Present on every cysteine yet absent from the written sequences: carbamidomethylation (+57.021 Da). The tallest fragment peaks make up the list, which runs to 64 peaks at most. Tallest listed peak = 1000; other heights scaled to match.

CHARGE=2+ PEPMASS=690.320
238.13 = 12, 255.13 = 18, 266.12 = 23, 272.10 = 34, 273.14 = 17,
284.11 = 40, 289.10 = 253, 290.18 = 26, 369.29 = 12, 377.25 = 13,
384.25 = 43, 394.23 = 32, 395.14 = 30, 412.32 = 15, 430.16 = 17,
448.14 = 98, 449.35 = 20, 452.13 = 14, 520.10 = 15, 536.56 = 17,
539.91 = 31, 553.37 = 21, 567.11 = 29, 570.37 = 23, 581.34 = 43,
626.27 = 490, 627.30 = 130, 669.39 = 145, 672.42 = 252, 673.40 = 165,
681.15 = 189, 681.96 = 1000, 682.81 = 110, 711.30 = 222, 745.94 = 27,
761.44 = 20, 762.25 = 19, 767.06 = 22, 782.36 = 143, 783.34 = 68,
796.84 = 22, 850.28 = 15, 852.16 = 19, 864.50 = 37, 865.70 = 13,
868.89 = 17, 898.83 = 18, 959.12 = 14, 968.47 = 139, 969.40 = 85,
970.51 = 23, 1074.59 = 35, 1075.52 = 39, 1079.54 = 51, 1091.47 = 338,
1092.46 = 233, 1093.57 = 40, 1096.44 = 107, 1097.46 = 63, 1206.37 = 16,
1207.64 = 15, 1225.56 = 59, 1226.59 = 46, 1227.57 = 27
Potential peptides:
#1 [Delta:H(2)C(2)]-KEQWAGSYDNR [highly likely]
Observed mass: 1378.625 Da | Order not fixed by the main ion series: G6-S7, Y8-D9, N10-R11
Annotated peaks:
| m/z | ion |
|---|---|
| 289.10 | y2 +NR |
| 567.11 | y4 +YD |
| 711.30 | y6 +GS |
| 782.36 | y7 +A |
| 968.47 | y8 +W |
| 1096.44 | y9 +Q |
| 1225.56 | y10 +E |
| 284.11 | b2 +[Delta:H(2)C(2)]-KE |
| 669.39 | b5 +QWA |
| 1091.47 | b9 |
| 272.10 | y2-NH3 |
| 1079.54 | y9-NH3 |
| 266.12 | b2-H2O |
| 394.23 | b3-H2O |
| 581.34 | b4-NH3 |
| 1074.59 | b9-NH3 |
| 384.25 | a3 |
| 570.37 | a4 |
| 681.15 | parent-H2O++ |
| 783.34 | y7 iso1 |
| 969.40 | y8 iso1 |
| 1092.46 | b9 iso1 |
| 1097.46 | y9 iso1 |
| 1226.59 | y10 iso1 |

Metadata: organism=Arabidopsis thaliana. Cleaved with trypsin. The measurements were made on LTQ Orbitrap Velos. Fragment masses are of low resolution, good to about 0.5 m/z.